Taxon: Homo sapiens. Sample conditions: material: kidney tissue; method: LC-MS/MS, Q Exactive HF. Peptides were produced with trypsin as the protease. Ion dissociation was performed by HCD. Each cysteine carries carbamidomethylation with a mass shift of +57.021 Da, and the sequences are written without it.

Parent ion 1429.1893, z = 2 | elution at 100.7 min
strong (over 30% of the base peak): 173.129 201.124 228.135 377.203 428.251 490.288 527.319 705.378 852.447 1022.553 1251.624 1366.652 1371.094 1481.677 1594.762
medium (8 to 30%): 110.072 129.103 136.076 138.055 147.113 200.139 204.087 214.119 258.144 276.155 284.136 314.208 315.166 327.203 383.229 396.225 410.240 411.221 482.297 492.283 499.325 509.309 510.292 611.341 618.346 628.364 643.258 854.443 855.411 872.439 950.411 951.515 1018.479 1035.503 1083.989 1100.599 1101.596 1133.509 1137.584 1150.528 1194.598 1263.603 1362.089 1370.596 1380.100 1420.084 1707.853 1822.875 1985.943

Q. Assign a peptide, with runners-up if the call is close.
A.
  TVLNVTDEYDLLDDGGDAVFSQLTEK | 99%

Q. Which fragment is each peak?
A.
| m/z | ion |
|---|---|
| 852.447 | y7 |
| 1481.677 | y14 |
| 705.378 | y6 |
| 428.251 | b4 |
| 201.124 | b2 |
| 527.319 | b5 |
| 1251.624 | y12 |
| 1594.762 | y15 |
| 1366.652 | y13 |
| 228.135 | internal-LN |
| 1022.553 | y9 |
| 377.203 | y3 |
| 173.129 | a2 |
| 490.288 | y4 |
| 951.515 | y8 |
| 1822.875 | y17 |
| 327.203 | internal-VLN |
| 314.208 | b3 |
| 510.292 | b5-NH3 |
| 1707.853 | y16 |
| 872.439 | b8 |
| 618.346 | y5 |
| 1150.528 | b10 |
| 509.309 | b5-H2O |
| 214.119 | internal-NV |
| 410.240 | b4-H2O |
| 1985.943 | y18 |
| 1194.598 | y11 |
| 855.411 | b8-NH3 |
| 411.221 | b4-NH3 |
| 499.325 | a5 |
| 147.113 | y1 |
| 258.144 | y2-H2O |
| 315.166 | internal-NVT |
| 628.364 | b6 |
| 129.103 | y1-H2O |
| 1035.503 | b9 |
| 136.076 | Y immonium |
| 276.155 | y2 |
| 200.139 | internal-LN-CO |
| 1137.584 | y10 |
| 1133.509 | b10-NH3 |
| 1263.603 | b11 |
| 611.341 | b6-NH3 |
| 1018.479 | b9-NH3 |

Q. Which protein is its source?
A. 3'-5' RNA helicase YTHDC2 (YTHDC2, Q9H6S0), residues 431 to 456.